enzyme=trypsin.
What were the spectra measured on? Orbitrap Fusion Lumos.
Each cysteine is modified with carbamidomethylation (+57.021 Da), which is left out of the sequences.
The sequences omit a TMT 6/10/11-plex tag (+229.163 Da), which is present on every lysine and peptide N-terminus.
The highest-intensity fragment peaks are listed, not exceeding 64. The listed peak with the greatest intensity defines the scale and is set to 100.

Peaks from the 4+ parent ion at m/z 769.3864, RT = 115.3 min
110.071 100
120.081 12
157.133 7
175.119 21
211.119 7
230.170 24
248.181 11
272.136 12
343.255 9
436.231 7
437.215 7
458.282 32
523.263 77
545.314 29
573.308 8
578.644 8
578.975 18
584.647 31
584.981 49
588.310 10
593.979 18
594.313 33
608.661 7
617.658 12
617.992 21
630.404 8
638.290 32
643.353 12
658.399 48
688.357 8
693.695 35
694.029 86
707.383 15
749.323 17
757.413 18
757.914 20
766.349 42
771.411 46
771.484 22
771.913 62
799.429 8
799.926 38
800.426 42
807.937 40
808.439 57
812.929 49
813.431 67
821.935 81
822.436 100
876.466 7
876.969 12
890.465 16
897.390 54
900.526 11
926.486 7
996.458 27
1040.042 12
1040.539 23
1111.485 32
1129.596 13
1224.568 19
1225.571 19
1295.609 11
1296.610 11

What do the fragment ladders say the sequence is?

The precursor ion (m/z 769.3864, charge 4+) has a neutral mass of 3073.516 Da.

y ions: C-terminus first, starting mass water plus a proton (19.018):
y1 175.119: +156.101 = R
y3 436.231: +261.112 = maybe F + N; order not shown
y4 523.263: +87.032 = S
y5 638.290: +115.027 = D
y6 766.349: +128.059 = Q
y7 897.390: +131.041 = M
y8 996.458: +99.068 = V
y9 1111.485: +115.027 = D
y10 1224.568: +113.083 = L/I
y11 1295.609: +71.041 = A
Last y ion to whole peptide (MH+): 1778.91 = unidentified residues

b ions, from the N-terminus, starting at a proton (1.007):
b1 343.255: +342.248 = L/I with the terminal +229.16
b2 458.282: +115.027 = D
b3 545.314: +87.032 = S
b4 658.399: +113.085 = L/I
b5 771.484: +113.085 = L/I
b6 900.526: +129.042 = E
b8 1129.596: +229.070 = maybe D + N; order not shown

b 1129.596 plus y 1295.609 differs from the neutral mass plus two protons by 650.33 = unidentified residues

Putting the steps together: LDSLLE{229.070}{650.33}ALDVMQDS{261.112}R. This is not a full sequence. Each L may be isoleucine.

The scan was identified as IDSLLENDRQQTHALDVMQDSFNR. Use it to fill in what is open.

Gap 229.070 -> ND (229.070)
Gap 650.33 -> RQQTH (650.325)
Gap 261.112 -> FN (261.111)
Its calculated mass is 3073.509 Da, and the precursor gives 3073.516.

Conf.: 99%
Peak assignments: 110.07: imm H, 120.08: imm F, 175.12: y1, 230.17: whole tag, 272.14: y2-NH3, 343.26: b1, 436.23: y3, 437.22: int. HALD, 458.28: b2, 523.26: y4, 545.31: b3, 593.98: b13 3+, 594.31: b13 3+ M+1, 617.66: b14 3+, 617.99: b14 3+ M+1, 630.40: a4, 638.29: y5, 643.35: b9 2+, 658.40: b4, 693.70: b16 3+, 707.38: b10 2+, 749.32: y6-NH3, 766.35: y6, 771.41: b11 2+, 771.48: b5, 771.91: b11 2+ M+1, 812.93: b12-H2O 2+, 813.43: b12-H2O 2+ M+1, 821.94: b12 2+, 822.44: b12 2+ M+1, 890.47: b13 2+, 897.39: y7, 900.53: b6, 996.46: y8, 1040.04: b16 2+, 1040.54: b16 2+ M+1, 1111.49: y9, 1129.60: b8, 1224.57: y10, 1225.57: y10 M+1, 1295.61: y11, 1296.61: y11 M+1